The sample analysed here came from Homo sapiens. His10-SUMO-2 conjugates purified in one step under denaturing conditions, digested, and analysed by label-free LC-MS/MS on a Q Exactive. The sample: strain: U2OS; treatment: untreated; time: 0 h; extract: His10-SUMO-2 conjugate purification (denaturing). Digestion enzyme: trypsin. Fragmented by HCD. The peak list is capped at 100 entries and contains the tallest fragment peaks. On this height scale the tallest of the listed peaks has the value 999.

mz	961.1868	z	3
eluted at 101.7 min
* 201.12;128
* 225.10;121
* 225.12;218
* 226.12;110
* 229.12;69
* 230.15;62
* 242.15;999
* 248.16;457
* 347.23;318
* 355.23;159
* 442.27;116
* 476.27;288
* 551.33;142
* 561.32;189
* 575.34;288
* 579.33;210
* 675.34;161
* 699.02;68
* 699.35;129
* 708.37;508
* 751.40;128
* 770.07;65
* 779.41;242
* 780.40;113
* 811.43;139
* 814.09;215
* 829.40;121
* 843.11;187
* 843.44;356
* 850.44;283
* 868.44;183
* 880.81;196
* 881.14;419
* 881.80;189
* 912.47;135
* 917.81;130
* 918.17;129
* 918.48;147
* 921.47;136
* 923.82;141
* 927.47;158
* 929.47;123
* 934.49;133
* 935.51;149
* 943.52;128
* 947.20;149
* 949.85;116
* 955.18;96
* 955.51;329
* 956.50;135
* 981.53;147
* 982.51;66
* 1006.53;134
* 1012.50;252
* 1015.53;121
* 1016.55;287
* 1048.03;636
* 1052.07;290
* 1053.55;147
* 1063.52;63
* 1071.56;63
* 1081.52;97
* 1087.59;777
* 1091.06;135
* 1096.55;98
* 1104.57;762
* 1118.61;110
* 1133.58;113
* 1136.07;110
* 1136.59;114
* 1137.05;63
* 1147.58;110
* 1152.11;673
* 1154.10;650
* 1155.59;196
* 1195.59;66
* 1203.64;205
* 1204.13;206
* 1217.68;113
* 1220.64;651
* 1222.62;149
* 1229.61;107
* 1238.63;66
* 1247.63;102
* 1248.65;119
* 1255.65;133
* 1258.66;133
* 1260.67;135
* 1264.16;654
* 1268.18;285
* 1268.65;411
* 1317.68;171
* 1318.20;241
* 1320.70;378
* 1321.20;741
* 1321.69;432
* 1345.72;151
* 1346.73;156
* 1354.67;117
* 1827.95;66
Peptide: LQISHEAAAC(cam)ITGLRAAMEALVVEVTK
Estimated probability: 0.99
Monoisotopic mass: 2880.5201 Da | Mass error: +6.4 ppm | Share of listed intensity explained: 66% | Protein: ATP-dependent RNA helicase A (DHX9, Q08211) | Observed mass: 2880.539 Da
Peak assignments: 248.16 -> y2+ +TK, 347.23 -> y3+ +V, 476.27 -> y4+ +E, 575.34 -> y5+ +V, 1118.61 -> y10+, 1260.67 -> y12+ +AA, 1016.55 -> y19++, 1052.07 -> y20++ +A, 1087.59 -> y21++ +A, 1152.11 -> y22++ +E, 1220.64 -> y23++ +H, 1264.16 -> y24++ +S, 843.11 -> y24+++, 1320.70 -> y25++ +I, 880.81 -> y25+++, 242.15 -> b2+ +LQ, 355.23 -> b3+ +I, 442.27 -> b4+ +S, 579.33 -> b5+ +H, 708.37 -> b6+ +E, 779.41 -> b7+ +A, 850.44 -> b8+ +A, 921.47 -> b9+ +A, 1081.52 -> b10+ +C(cam), 811.43 -> b15++, 1012.50 -> b19++, 1048.03 -> b20++ +A, 1104.57 -> b21++ +L, 1154.10 -> b22++ +V, 1203.64 -> b23++ +V, 1268.18 -> b24++ +E, 1317.68 -> b25++ +V, 230.15 -> y2-H2O+, 1255.65 -> y24-NH3++, 225.12 -> b2-NH3+, 561.32 -> b5-H2O+, 551.33 -> a5+, 955.18 -> parent-H2O+++, 955.51 -> parent-NH3+++, 201.12 -> internal IS, 225.10 -> internal SH, 229.12 -> internal VE, 843.44 -> y24+++ M+1, 881.14 -> y25+++ M+1, 1321.20 -> y25++ M+1